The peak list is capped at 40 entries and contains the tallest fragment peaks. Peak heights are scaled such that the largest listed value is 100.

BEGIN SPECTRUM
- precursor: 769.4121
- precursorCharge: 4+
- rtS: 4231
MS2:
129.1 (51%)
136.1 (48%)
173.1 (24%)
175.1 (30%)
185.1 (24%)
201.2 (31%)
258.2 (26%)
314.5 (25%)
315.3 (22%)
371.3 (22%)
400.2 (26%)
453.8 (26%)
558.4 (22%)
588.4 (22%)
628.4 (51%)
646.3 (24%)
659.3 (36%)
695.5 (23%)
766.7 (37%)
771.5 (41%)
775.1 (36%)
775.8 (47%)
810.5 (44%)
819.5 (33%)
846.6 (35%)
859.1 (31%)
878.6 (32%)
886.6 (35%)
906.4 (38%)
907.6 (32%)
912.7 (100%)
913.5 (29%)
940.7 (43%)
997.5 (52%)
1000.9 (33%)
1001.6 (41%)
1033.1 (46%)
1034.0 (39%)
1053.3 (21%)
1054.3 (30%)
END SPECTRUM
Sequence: SPGVQPQLVLGGSAQPASLGTATAVQTGTPQR (prob. 0.60)
Measured neutral mass: 3073.619 Da
Interpreted peaks:
mz,ion
175.1,y1
400.2,y3
558.4,y5
659.3,y6
886.6,y8
185.1,b2
906.4,b9
453.8,b9++
646.3,b14++

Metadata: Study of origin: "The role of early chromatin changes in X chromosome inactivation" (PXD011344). Source species: Mus musculus. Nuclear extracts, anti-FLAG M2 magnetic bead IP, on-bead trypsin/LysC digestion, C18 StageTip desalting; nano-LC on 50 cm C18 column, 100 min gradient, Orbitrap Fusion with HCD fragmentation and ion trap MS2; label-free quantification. Experimental condition: strain: TX1072 female embryonic stem cell line or derived clone; material: embryonic stem cell nuclear extract; extract: anti-FLAG immunoprecipitation, on-bead digest. Digest: trypsin. Fragment spectra were generated by HCD and measured on Orbitrap Fusion. Fragment tolerance: 0.5 m/z.